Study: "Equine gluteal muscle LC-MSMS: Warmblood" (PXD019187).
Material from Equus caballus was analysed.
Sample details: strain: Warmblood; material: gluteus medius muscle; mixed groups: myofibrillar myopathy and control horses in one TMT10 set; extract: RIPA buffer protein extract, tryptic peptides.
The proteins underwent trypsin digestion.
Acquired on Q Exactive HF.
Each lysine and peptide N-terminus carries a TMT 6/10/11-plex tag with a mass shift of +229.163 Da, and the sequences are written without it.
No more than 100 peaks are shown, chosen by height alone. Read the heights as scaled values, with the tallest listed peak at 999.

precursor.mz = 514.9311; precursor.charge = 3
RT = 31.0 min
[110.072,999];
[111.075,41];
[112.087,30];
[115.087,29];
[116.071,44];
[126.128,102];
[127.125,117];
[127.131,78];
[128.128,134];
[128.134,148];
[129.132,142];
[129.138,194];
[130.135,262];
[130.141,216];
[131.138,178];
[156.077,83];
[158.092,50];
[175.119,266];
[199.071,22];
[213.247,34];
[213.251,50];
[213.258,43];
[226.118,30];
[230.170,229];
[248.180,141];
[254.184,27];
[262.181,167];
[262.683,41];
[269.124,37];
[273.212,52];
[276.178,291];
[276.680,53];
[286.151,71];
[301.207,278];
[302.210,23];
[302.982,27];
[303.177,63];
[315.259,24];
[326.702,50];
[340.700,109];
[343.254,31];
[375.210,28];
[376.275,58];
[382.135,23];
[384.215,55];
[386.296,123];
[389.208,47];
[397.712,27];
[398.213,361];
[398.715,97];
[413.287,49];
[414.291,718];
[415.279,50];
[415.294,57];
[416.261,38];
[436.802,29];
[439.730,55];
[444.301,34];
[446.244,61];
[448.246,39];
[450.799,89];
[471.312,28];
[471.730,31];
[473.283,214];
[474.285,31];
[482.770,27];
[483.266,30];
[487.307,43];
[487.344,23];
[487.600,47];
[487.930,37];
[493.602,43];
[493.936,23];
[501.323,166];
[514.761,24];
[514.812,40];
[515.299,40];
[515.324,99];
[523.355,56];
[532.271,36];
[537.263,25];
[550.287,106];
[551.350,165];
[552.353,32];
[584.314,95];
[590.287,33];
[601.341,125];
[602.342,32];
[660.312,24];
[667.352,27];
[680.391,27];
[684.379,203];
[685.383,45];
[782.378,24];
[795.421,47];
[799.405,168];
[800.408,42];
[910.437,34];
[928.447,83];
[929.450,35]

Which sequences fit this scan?
ALHEDM[Oxidation]QGLQR
Conf.: 0.99

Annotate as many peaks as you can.
175.119 is y1+ | 303.177 is y2+ | 416.261 is y3+ | 473.283 is y4+ | 601.341 is y5+ | 301.207 is b1+ | 414.291 is b2+ | 551.350 is b3+ | 276.178 is b3++ | 680.391 is b4+ | 340.700 is b4++ | 795.421 is b5+ | 398.213 is b5++ | 471.730 is b6++ | 158.092 is y1-NH3+ | 286.151 is y2-NH3+ | 584.314 is y5-NH3+ | 684.379 is y6-CH4SO+ | 799.405 is y7-CH4SO+ | 928.447 is y8-CH4SO+ | 389.208 is b5-H2O++ | 273.212 is a1+ | 386.296 is a2+ | 523.355 is a3+ | 493.602 is precursor-CH4SO+++ | 382.135 is int HED | 110.072 is H immonium | 112.087 is R-NH3 immonium | 230.170 is cleaved tag | 126.128 is reporter ion | 127.125 is reporter ion | 127.131 is reporter ion | 128.128 is reporter ion | 128.134 is reporter ion | 129.132 is reporter ion | 129.138 is reporter ion | 130.135 is reporter ion | 130.141 is reporter ion | 131.138 is reporter ion | 111.075 is H immonium isotope | 276.680 is b3++ isotope | 302.210 is b1+ isotope | 398.715 is b5++ isotope | 415.294 is b2+ isotope | 474.285 is y4+ isotope | 493.936 is precursor-CH4SO+++ isotope | 552.353 is b3+ isotope | 602.342 is y5+ isotope | 685.383 is y6-CH4SO+ isotope | 800.408 is y7-CH4SO+ isotope | 929.450 is y8-CH4SO+ isotope